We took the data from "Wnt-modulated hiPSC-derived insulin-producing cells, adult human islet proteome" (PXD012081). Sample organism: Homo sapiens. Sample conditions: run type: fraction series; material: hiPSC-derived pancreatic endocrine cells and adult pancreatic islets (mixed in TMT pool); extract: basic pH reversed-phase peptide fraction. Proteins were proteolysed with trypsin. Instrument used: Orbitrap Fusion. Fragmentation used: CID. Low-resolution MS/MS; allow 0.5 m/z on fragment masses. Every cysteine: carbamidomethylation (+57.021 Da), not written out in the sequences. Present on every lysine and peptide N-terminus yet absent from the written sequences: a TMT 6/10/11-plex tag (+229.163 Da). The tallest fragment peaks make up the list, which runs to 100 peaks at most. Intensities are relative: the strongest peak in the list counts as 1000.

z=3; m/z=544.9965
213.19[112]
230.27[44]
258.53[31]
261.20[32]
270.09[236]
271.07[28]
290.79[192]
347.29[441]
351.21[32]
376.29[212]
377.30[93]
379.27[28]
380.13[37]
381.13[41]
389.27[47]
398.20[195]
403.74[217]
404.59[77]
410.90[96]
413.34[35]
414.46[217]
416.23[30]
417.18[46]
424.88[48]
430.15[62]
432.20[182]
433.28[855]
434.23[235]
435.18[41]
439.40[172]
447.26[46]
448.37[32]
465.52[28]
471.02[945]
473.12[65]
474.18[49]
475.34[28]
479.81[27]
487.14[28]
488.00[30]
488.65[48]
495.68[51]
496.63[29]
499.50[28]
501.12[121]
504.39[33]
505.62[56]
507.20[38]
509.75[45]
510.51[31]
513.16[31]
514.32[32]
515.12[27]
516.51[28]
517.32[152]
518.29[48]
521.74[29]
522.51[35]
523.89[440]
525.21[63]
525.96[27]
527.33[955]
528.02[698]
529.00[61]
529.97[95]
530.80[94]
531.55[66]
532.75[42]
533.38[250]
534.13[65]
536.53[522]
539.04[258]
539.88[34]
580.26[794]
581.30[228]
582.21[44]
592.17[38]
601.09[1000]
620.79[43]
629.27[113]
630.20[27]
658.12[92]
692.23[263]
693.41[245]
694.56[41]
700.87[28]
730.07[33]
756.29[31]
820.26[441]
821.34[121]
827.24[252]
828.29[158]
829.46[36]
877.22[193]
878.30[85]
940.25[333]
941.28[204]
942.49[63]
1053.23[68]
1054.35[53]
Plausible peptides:
* LLDQGALLM[Oxidation]GK (99%)
PTMs: oxidation on M9; Intensity explained: 49%; Backbone bonds with an ion: 6 of 10; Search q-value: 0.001; Source protein: Glutamyl-tRNA(Gln) amidotransferase subunit A, mitochondrial (QRSL1, Q9H0R6); Residues: 108-118; Protein's organism: Homo sapiens; Order not fixed by the main ion series: L1-G5
Identified fragments:
- b9^2, 601.09
- b8^2, 527.33
- b7^2, 471.02
- y2, 433.28
- y3, 580.26
- y4^2, 347.29
- prec-H2O^3, 539.04
- b6, 827.24
- y2+i, 434.23
- y3+i, 581.30
- b6^2, 414.46
- y5^2, 403.74
- y1, 376.29
- y3^2, 290.79
- y6^2, 439.40
- b6+i, 828.29
- b10^2, 629.27
- b5, 756.29